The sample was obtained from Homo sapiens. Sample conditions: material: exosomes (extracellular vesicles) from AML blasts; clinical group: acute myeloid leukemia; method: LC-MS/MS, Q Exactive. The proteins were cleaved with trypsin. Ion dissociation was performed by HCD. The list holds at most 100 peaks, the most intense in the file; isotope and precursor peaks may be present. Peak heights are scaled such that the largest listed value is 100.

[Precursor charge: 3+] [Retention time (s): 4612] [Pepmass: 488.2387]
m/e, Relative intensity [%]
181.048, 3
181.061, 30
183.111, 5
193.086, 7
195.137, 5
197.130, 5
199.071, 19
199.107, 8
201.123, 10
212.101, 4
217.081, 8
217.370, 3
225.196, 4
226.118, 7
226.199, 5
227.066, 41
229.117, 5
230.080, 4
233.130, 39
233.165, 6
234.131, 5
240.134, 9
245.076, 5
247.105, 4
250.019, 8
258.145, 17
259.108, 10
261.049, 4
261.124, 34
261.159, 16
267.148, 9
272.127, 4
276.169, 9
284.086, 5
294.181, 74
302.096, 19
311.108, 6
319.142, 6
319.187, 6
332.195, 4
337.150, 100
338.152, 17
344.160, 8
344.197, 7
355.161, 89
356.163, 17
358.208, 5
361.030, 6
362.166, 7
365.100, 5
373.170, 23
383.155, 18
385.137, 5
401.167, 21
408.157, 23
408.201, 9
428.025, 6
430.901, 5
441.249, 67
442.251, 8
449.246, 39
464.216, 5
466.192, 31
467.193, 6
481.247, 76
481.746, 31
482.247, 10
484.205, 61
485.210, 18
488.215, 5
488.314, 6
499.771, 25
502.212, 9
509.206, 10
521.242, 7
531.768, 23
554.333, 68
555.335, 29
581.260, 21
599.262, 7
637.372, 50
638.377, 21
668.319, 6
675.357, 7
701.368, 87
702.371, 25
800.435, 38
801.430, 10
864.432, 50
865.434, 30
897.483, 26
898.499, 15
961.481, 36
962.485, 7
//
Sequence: EDGVTPYM(ox)IFFK [secure, 99%]
Modifications: oxidation on M8
Calculated mass: 1461.6850 Da
Neutral mass: 1461.694 Da
Order not fixed by the main ion series: E1-D2, F11-K12
Fragment matches: 701.368 y5; 481.247 y7(2+); 294.181 y2; 554.333 y4; 441.249 y3; 484.205 b5-18; 864.432 y6; 637.372 y5-64; 227.066 b2-18; 449.246 y7-64(2+); 233.130 PY-28 internal; 800.435 y6-64; 961.481 y7; 261.124 PY internal; 481.746 y7(2+) M+1; 865.434 y6 M+1; 555.335 y4 M+1; 897.483 y7-64; 702.371 y5 M+1; 499.771 y8-64(2+); 373.170 a4; 531.768 y8(2+); 408.157 PYM(ox) internal; 581.260 b6-18; 401.167 b4; 638.377 y5-64 M+1; 302.096 b3; 485.210 b5-18 M+1; 383.155 b4-18; 258.145 GVT internal; 261.159 IF internal; 482.247 y7(2+) M+2; 201.123 VT internal; 509.206 TPYM(ox) internal; 240.134 GVT-18 internal; 502.212 b5; 276.169 y2-18; 442.251 y3 M+1; 199.107 TP internal; 217.081 a2; 962.485 y7 M+1; 521.242 PYM(ox)I internal; 599.262 b6; 311.108 YM(ox) internal; 233.165 IF-28 internal; 284.086 b3-18; 234.131 PY-28 internal M+1; 183.111 VT-18 internal; 245.076 b2